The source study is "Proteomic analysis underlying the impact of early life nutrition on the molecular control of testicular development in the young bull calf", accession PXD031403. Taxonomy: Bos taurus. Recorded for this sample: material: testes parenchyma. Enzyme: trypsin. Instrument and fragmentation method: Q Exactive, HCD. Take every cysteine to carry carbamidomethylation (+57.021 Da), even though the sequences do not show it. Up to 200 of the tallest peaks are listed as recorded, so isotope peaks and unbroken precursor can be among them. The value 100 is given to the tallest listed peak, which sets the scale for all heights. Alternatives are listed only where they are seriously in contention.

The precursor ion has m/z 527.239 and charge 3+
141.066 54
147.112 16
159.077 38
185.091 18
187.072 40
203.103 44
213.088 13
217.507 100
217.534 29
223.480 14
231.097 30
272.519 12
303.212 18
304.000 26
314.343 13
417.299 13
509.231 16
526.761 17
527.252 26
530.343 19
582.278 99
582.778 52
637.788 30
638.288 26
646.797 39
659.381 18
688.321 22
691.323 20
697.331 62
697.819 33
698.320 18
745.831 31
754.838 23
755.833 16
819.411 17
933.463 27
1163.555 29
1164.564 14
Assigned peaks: y1 = 147.112; y2 = 303.212; y4 = 530.343; y5 = 659.381; y6 = 819.411; y7 = 933.463; y9 = 1163.555; y9^2+ = 582.278; y10^2+ = 646.797; y11^2+ = 697.331; y12^2+ = 754.838; b2 = 187.072; y10-H2O^2+ = 637.788; y11-H2O^2+ = 688.321; y12-H2O^2+ = 745.831; a2 = 159.077; internal TE-CO = 203.103; internal TE-H2O = 213.088; internal TE = 231.097; y9^2+ 13C = 582.778; y10-H2O^2+ 13C = 638.288; y9 13C = 1164.564
Peptide call: ADTETENCENIRK
Confidence in the match: secure, 99%
Modified residues: only the fixed ones | Elemental formula: C61H102N20O27S | Backbone bonds with an ion: 10 of 12 | Source protein: Mannose-binding protein C (MBL, O02659) | Precursor neutral mass: 1578.695 Da